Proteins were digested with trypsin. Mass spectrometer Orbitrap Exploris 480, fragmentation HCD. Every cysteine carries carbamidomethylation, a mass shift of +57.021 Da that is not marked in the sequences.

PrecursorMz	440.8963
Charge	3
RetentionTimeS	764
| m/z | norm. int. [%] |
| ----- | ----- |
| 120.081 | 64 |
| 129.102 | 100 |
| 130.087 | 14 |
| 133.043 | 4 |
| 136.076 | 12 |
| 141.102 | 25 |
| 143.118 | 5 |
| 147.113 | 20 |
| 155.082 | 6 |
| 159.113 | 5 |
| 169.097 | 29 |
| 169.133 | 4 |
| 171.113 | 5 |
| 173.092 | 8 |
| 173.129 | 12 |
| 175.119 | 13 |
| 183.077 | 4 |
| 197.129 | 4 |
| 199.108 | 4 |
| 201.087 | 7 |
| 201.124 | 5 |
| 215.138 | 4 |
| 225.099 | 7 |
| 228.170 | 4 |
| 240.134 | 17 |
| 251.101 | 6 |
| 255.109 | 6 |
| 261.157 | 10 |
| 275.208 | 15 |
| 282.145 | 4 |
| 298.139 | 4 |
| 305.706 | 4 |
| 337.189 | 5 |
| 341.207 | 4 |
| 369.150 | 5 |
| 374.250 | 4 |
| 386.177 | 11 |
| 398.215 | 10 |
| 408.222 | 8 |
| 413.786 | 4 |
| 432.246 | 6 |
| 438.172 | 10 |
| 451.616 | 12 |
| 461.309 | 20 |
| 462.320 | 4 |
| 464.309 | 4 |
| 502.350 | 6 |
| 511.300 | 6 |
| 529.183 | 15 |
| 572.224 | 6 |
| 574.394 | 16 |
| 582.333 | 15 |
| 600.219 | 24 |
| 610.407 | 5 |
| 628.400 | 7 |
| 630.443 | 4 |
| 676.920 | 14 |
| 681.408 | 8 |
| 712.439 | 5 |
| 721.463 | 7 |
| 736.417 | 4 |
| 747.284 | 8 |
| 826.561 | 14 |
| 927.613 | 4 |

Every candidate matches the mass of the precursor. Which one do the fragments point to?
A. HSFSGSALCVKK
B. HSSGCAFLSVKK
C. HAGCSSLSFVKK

Choice B (HSSGCAFLSVKK). Matched fragment ions of the b and y series: 3 for A, 10 for B and 4 for C.

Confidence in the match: confident, 99%
Peak annotations: 129.102 -> y(1)-H2O; 120.081 -> imm. F; 600.219 -> b(6); 147.113 -> y(1); 461.309 -> y(4); 574.394 -> y(5); 529.183 -> b(5); 275.208 -> y(2); 130.087 -> y(1)-NH3; 747.284 -> b(7); 721.463 -> y(6); 225.099 -> b(2); 572.224 -> a(6); 337.189 -> y(9)³⁺; 369.150 -> b(4); 133.043 -> imm. C(cam)